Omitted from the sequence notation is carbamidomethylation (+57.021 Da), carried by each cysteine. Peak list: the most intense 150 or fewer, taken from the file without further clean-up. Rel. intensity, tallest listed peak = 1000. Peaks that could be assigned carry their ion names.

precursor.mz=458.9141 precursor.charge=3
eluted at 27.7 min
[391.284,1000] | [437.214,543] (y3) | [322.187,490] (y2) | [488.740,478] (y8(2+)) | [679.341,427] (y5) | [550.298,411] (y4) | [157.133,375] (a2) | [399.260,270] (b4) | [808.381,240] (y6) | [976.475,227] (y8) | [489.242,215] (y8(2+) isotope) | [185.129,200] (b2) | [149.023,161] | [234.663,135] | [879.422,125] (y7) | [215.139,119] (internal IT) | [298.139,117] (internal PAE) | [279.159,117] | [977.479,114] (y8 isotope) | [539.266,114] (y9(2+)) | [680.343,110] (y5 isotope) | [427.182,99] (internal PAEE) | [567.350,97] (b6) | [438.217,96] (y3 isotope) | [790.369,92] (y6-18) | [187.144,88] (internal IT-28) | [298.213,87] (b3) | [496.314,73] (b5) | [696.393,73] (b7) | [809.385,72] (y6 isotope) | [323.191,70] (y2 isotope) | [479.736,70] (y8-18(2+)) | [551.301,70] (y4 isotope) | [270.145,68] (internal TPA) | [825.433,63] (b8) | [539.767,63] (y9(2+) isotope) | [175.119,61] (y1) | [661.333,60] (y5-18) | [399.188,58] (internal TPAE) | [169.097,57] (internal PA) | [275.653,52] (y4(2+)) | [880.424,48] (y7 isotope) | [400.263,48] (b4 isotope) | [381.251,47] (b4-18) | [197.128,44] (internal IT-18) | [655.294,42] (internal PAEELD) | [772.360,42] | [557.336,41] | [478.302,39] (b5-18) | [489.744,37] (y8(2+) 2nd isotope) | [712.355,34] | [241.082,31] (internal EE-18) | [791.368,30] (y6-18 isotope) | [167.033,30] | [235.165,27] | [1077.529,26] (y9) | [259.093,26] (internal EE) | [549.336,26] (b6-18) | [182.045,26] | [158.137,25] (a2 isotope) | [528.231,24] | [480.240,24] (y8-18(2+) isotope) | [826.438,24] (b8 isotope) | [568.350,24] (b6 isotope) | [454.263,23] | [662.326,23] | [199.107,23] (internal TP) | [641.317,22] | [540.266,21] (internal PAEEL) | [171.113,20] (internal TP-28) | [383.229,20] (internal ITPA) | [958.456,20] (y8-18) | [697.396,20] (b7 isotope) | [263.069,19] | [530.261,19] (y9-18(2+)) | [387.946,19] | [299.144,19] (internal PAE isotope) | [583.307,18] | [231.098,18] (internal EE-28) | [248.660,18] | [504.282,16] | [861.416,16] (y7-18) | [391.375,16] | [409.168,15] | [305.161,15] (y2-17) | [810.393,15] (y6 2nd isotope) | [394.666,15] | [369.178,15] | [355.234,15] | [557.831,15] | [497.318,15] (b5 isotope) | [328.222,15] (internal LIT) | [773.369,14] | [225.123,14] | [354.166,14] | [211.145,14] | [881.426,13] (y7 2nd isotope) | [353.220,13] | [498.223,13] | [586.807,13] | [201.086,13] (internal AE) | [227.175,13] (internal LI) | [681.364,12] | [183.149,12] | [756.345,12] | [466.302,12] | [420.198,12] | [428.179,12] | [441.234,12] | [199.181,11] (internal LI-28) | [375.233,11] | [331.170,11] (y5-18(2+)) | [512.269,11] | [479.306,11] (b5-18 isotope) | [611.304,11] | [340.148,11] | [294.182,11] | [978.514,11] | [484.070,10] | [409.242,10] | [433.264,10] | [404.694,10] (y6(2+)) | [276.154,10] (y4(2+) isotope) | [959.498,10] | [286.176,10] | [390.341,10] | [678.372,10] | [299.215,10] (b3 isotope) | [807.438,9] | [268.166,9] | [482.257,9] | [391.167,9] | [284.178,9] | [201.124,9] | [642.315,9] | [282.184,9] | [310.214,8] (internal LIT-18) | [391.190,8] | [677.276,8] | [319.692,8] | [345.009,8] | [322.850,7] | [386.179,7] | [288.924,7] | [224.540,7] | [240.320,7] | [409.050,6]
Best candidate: ALITPAEELDFR (confident, 99%)
Mods: none; Elemental formula: C62H99N15O20; Mass error: +1.0 ppm; Explained intensity: 75%; Bond coverage: 10 of 11; From protein: Protein diaphanous homolog 1 (DIAPH1, O60610); Position in protein: 320-331; Protein's organism: Homo sapiens; Specificity: one end was not made by the enzyme; Order not fixed by the main ion series: A1-L2

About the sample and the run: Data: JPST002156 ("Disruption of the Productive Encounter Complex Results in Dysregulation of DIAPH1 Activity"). This one is from Homo sapiens. Conditions of this sample: material: recombinant DIAPH1 DID-DAD protein complex; treatment: cross-linker BS3 (bis(sulfosuccinimidyl)suberate); extract: SDS-PAGE band, in-gel trypsin digest. The digesting enzyme was trypsin. Fragmentation by HCD; spectra measured on LTQ Orbitrap Velos.